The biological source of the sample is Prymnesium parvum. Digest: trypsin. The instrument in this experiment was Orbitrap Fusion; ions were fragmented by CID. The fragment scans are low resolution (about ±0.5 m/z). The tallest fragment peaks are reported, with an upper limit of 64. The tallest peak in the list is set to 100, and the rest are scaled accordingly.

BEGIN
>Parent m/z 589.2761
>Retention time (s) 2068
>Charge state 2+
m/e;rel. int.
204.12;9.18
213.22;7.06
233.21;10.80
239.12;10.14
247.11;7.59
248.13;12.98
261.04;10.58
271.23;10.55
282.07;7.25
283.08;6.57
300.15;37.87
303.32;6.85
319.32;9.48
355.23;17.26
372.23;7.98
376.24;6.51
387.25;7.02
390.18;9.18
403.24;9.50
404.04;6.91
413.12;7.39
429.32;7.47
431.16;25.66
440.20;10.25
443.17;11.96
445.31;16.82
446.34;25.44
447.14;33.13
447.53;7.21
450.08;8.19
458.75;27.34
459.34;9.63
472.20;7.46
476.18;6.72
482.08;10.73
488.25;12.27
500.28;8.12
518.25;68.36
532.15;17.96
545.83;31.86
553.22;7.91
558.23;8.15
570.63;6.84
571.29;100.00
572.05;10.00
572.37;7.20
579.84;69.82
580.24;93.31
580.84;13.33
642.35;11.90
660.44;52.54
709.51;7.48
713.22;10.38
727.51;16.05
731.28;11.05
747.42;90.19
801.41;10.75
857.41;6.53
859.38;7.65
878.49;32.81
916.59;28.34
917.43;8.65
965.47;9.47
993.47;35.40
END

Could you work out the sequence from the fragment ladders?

Given a precursor m/z of 589.2761 and a charge of 2+, the neutral mass equals 1176.538 Da.

y ladder from the C-terminus, baseline water + proton = 19.018:
y2 248.13: +229.11 = a gap (could be D + N, or K/Q + T, in either order)
y3 319.32: +71.19 = A
y4 390.18: +70.86 = A
y5 447.14: +56.96 = G
y ion 660.44: +213.30 = a gap (could be G + R, or N + V, in either order)
y ion 747.42: +86.98 = S
y ion 878.49: +131.07 = M
y ion 993.47: +114.98 = D
Delta mass, final y ion to intact peptide (MH+): 184.07 = a gap (could be A + L/I, or P + S, in either order)

b series, N-terminal end first, starting from the mass of a proton (1.007):
b ion 300.15: +299.14 = a gap (could be L/I + W, in either order)
b ion 431.16: +131.01 = M
b ion 731.28: +300.12 = a gap (could be H + Y, or N + W, in either order)
b ion 859.38: +128.10 = a gap (could be K/Q, or A + G, in either order)
Gap from the last b ion to MH+ - H2O: 300.15 = a gap (could be H + Y, or N + W, in either order)

From these steps alone: [184.07]DMS[213.30]GAA[229.11].

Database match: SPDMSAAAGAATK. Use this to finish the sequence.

Gap 184.07 -> SP (184.085)
Gap 213.30 -> AAA (213.111)
Gap 229.11 -> TK (229.143)
Peptide mass: 1176.544 Da (calculated).

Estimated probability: 99%
Assignments: 248.13 y2; 282.07 b3-H2O; 300.15 b3; 319.32 y3; 372.23 y4-H2O; 390.18 y4; 403.24 a4; 413.12 b4-H2O; 429.32 y5-H2O; 431.16 b4; 447.14 y5; 500.28 b5-H2O or y6-H2O; 518.25 b5 or y6; 545.83 y12²⁺; 571.29 b6-H2O or y7-H2O; 580.24 prec-H2O²⁺; 642.35 y8-H2O or b7-H2O; 660.44 y8; 713.22 b8-H2O; 731.28 b8; 747.42 y9; 859.38 b10; 878.49 y10; 993.47 y11